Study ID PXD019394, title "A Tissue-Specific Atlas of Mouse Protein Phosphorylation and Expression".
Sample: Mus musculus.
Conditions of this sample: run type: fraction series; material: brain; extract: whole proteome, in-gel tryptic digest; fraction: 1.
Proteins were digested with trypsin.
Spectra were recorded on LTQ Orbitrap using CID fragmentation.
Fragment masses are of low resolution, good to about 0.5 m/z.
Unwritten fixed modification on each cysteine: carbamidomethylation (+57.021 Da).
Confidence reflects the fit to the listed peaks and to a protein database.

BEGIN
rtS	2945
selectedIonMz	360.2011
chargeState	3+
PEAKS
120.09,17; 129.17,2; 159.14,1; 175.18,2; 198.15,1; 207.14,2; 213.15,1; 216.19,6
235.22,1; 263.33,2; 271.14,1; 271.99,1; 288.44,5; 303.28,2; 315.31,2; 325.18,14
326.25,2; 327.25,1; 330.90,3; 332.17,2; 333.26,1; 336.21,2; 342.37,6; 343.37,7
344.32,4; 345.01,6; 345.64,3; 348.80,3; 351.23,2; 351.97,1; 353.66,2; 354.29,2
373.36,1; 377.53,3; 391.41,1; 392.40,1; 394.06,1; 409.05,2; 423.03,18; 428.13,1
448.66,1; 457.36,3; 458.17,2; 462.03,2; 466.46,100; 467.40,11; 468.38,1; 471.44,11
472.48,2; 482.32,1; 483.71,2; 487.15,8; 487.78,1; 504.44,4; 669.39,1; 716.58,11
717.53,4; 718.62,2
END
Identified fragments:
y(2)	263.33
y(4)	504.44
y(6)	716.58
y(7)²⁺	423.03
y(8)²⁺	466.46
b(5)²⁺	288.44
y(4)-NH3	487.15
a(2)	207.14
Imm-F	120.09
y(6) isotope	717.53
Top candidate: FSKPDLKPF
Assignment confidence: 95%
Mods: none | Monoisotopic mass: 1077.5859 Da | Share of listed intensity explained: 56% | Bonds covered: 5 of 8 | Stretches of unproven order: P4-D5, L6-K7, P8-F9